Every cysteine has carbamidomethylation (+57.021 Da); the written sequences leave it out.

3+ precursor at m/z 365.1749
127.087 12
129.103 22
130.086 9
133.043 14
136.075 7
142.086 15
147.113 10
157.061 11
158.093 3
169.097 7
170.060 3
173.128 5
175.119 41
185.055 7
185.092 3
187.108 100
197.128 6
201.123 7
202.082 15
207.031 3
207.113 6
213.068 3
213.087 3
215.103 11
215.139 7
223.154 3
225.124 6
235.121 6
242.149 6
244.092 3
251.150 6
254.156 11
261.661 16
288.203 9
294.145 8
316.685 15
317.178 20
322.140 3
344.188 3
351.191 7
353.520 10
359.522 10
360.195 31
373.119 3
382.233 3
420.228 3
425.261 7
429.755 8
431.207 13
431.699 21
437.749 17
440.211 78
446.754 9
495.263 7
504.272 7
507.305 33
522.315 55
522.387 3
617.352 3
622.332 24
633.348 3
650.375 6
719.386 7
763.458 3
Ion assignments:
| m/z | ion |
|---|---|
| 187.11 | a2 |
| 440.21 | y7++ |
| 175.12 | y1 |
| 507.31 | y4 |
| 360.20 | y6++ |
| 622.33 | y5 |
| 431.70 | y7-NH3++ |
| 133.04 | C(cam) immonium |
| 431.21 | y7-H2O++ |
| 254.16 | y4++ |
| 215.10 | b2 |
| 719.39 | y6 |
| 351.19 | y6-H2O++ |
| 373.12 | internal-CPD |
| 213.09 | internal-PD |
| 158.09 | y1-NH3 |
| 185.09 | internal-PD-CO |
Best match: DVCPDGFKR
How sure: almost certain, 99%
PTMs: only the fixed ones
Elemental formula: C46H72N14O15S
Share of listed intensity explained: 49%
Backbone bonds with an ion: 5 of 8
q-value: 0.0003
Protein match: Large ribosomal subunit protein eL32 (rpl32, Q55AB5)
Precursor neutral mass: 1092.503 Da
Residues the ladder does not order: D1-V2, G6-K8
Likely also present: SNELQPHIR [z=3] - b2 202.08, y2 288.20, y3 425.26, y4 522.32, y5 650.38, y6 763.46

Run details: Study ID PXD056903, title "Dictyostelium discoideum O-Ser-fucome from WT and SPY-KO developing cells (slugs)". The specimen is from Dictyostelium discoideum. Experimental condition: strain: AX3; genotype: wild type; treatment: immunoprecipitation with anti-O-Ser-fucose antibody; extract: anti-FOS immunoprecipitate. Proteolytic enzyme: trypsin. Tandem mass spectra were obtained on Q Exactive Plus by means of HCD fragmentation.